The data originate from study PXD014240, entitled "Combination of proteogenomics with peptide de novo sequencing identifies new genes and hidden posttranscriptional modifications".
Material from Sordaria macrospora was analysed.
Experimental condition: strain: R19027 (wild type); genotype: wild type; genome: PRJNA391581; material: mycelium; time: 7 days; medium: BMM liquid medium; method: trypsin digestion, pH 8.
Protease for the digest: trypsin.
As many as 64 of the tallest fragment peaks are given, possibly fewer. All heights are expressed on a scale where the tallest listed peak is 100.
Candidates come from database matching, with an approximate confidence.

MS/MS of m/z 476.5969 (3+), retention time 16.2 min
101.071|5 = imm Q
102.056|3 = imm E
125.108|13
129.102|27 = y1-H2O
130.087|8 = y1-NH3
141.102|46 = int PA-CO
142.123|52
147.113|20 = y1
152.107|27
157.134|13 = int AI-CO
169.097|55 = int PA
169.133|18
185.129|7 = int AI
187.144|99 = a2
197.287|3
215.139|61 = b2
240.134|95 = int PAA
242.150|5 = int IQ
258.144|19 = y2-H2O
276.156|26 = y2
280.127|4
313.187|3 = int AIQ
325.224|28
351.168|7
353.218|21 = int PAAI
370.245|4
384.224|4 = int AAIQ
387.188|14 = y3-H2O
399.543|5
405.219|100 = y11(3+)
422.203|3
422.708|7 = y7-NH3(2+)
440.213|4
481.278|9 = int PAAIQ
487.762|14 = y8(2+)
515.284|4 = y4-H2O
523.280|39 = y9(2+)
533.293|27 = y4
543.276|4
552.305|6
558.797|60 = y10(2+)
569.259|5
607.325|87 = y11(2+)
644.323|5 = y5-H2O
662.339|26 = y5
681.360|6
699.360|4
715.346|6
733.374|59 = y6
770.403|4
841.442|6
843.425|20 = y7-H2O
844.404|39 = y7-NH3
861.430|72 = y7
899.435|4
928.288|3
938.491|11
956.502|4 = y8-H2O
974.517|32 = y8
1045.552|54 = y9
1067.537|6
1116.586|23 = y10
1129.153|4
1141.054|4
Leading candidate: LTPAAIQAEKEEK - very high
PTMs: none
Calculated mass: 1426.7668 Da
Bond coverage: 10 of 12
Protein: HECT-type E3 ubiquitin transferase (SMACR_06263, A0A8S8ZDN5)
Residues: 2753-2765
Measured neutral mass: 1426.769 Da